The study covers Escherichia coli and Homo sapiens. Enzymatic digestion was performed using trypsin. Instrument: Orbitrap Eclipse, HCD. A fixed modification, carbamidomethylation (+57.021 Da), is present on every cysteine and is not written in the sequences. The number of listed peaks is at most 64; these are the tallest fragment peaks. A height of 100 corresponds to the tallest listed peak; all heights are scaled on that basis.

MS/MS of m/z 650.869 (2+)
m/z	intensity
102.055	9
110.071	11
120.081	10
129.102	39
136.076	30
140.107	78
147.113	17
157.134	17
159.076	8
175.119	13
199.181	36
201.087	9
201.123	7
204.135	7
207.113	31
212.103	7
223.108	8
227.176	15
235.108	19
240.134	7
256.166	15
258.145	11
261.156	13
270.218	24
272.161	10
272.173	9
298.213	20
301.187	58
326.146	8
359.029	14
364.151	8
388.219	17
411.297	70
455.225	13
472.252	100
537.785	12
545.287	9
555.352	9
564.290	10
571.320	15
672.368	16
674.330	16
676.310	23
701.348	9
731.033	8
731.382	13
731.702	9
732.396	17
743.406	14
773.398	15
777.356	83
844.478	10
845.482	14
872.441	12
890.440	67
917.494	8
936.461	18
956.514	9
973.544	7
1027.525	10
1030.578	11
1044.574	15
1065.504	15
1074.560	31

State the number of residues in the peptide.
A total of 12 residues.

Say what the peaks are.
[(129.102, "y1-H2O"), (147.113, "y1"), (199.181, "a2"), (204.135, "y2"), (227.176, "b2"), (272.161, "int ITG"), (301.187, "y3"), (388.219, "y4"), (411.297, "b3"), (537.785, "y10++"), (676.310, "y7"), (777.356, "y8"), (890.440, "y9"), (1074.560, "y10")]

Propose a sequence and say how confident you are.
1. LLK[Propionyl]ITGCASPGK - high, 90%

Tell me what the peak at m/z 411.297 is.
The identity of the m/z 411.297 peak is b3: the first 3 residues (LLK), charge 1+.